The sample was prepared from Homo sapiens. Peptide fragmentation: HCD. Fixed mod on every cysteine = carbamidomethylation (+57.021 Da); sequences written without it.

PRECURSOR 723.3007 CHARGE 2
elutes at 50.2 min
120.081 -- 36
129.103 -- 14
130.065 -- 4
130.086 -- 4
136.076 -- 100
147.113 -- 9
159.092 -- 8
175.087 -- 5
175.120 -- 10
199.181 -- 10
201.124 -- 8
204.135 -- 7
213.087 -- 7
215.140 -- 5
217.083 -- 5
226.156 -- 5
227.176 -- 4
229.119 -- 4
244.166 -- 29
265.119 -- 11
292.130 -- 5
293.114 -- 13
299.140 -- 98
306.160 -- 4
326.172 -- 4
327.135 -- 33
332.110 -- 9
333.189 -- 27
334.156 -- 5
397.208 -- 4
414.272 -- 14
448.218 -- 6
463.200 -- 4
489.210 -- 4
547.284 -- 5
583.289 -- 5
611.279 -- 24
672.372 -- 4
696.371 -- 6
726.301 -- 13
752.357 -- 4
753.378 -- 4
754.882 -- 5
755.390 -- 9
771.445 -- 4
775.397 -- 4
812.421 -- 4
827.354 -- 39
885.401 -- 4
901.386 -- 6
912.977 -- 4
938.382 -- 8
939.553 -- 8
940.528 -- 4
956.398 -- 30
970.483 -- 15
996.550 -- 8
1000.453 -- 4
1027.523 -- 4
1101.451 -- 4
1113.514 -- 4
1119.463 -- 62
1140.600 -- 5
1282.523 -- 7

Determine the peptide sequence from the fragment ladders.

Neutral precursor mass: 1444.587 Da, from m/z 723.3007 at charge 2+.

y series read C-terminus first; origin at water plus a proton (19.018):
y1 175.120: +156.102 = R
y3 333.189: +158.069 = maybe A + S, or G + T; order not shown
y4 448.218: +115.029 = D
y5 611.279: +163.061 = Y
y6 726.301: +115.022 = D
y7 827.354: +101.053 = T
y8 956.398: +129.044 = E
y9 1119.463: +163.065 = Y
y10 1282.523: +163.060 = Y
The gap from the last y ion to the whole peptide (MH+) is 163.07, which corresponds to Y

The steps fix YYYETDYD(158.069 Da)R, where a mass stands for residues that they leave open.

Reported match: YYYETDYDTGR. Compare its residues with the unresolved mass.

158.069 = TG (calculated 158.069)
The whole peptide comes to 1444.578 Da, against 1444.587 measured.

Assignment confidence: 99%
Annotation: [(136.08, "Y immonium"), (175.12, "y1+"), (217.08, "internal TD"), (265.12, "internal YE-CO"), (293.11, "internal YE"), (299.14, "a2+"), (327.14, "b2+"), (333.19, "y3+"), (448.22, "y4+"), (611.28, "y5+"), (726.30, "y6+"), (827.35, "y7+"), (938.38, "y8-H2O+"), (956.40, "y8+"), (1101.45, "y9-H2O+"), (1119.46, "y9+"), (1282.52, "y10+")]